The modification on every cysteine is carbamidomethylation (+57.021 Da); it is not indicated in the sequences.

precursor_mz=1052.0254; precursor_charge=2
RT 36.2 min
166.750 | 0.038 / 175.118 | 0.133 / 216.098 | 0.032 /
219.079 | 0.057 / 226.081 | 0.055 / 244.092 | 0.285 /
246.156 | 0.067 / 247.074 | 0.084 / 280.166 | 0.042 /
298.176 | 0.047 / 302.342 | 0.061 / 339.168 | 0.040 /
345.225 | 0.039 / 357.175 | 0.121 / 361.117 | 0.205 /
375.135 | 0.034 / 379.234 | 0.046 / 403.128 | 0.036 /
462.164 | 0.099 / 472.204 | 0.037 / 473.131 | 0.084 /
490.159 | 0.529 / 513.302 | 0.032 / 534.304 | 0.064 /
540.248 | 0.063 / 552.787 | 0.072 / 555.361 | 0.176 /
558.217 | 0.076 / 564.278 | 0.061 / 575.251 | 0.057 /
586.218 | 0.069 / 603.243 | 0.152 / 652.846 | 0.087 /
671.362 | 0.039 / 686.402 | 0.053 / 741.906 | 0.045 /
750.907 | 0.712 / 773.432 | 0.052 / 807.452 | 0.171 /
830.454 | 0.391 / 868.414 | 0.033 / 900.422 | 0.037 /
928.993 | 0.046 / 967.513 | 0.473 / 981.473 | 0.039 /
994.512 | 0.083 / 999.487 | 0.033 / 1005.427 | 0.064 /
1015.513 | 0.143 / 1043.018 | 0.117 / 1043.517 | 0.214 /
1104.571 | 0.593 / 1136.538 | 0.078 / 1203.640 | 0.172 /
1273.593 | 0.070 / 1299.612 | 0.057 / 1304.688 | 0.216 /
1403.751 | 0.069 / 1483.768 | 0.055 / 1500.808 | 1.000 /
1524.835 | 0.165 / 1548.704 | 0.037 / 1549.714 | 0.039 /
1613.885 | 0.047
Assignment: DMNELPVTVHHGSMPIVAR
Estimated probability: 99%
Calculated monoisotopic mass: 2102.0401 Da | Bonds covered: 17 of 18 | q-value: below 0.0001 | Order not shown by the fragments: P15-I16
Fragment matches:
1500.808,y14
750.907,y14++
1104.571,y10
490.159,b4
967.513,y9
830.454,y8
244.092,NE internal
1304.688,y12
1043.517,parent-NH3++
361.117,b3
555.361,y5
1203.640,y11
807.452,y15++
603.243,b5
175.118,y1
357.175,NEL internal
1043.018,parent-H2O++
462.164,a4
652.846,y12++
473.131,b4-NH3
247.074,b2
994.512,y18++
1136.538,b10
552.787,y10++
1273.593,b11
586.218,b5-NH3
1403.751,y13
246.156,y2
534.304,PVTVH internal
219.079,a2
575.251,a5
1483.768,y14-NH3
226.081,NE-H2O internal
686.402,y6
773.432,y7
298.176,PVT internal
1613.885,y15
928.993,y17++
741.906,y14-H2O++
280.166,PVT-H2O internal
339.168,NEL-H2O internal
671.362,PVTVHH internal
345.225,y3
1549.714,b14 M+1
981.473,b9-H2O
1548.704,b14
375.135,MNE internal
999.487,b9
216.098,NE-CO internal

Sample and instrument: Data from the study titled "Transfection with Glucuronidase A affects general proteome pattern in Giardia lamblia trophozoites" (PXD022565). The specimen is from Giardia duodenalis assemblage B. The proteins had been digested by trypsin. Acquired on Q Exactive HF with HCD.